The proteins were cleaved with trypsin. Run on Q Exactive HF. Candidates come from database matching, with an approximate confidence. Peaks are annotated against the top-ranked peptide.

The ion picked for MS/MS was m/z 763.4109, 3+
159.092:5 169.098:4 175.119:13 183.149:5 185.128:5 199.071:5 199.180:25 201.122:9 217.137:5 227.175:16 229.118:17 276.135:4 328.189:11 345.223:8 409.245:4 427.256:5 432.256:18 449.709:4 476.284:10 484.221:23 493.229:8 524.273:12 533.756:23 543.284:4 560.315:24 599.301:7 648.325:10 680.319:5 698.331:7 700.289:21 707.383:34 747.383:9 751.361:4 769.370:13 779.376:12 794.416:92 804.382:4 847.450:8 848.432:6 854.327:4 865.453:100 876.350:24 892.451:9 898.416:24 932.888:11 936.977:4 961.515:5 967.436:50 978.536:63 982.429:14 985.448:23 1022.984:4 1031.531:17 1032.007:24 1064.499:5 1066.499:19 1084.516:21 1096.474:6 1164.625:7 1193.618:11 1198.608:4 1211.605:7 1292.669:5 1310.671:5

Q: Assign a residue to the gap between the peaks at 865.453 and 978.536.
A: The difference is 113.083, which corresponds to leucine or isoleucine (L/I), residue mass 113.084.

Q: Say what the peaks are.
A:
  175.119 y1 +R
  345.223 y3 +GL
  432.256 y4 +S
  560.315 y5 +Q
  707.383 y6 +F
  794.416 y7 +S
  865.453 y8 +A
  978.536 y9 +L
  1164.625 y11 +SV
  1031.531 y20^2+
  227.175 b2 +IL
  1211.605 b12
  1310.671 b13 +V
  543.284 y5-NH3
  847.450 y8-H2O
  848.432 y8-NH3
  961.515 y9-NH3
  1193.618 b12-H2O
  1292.669 b13-H2O
  199.180 a2
  185.128 internal-LA
  201.122 internal-LD-CO
  229.118 internal-LD
  276.135 internal-FQ
  409.245 internal-LPPT
  524.273 internal-PPTLD

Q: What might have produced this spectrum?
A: ILPPTLDSSAESVLASFQSGLR
Estimated confidence: very high, 99%

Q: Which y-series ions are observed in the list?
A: y1, y3, y4, y5, y6, y7, y8, y9, y11 and y20.

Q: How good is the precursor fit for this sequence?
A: Theory gives m/z 763.4093; the error is then +2.1 ppm.

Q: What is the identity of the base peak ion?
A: m/z 865.453 is y8: the last 8 residues (ASFQSGLR), charge 1+.

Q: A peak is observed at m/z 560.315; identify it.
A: The ion y5 accounts for m/z 560.315: the last 5 residues (QSGLR), charge 1+.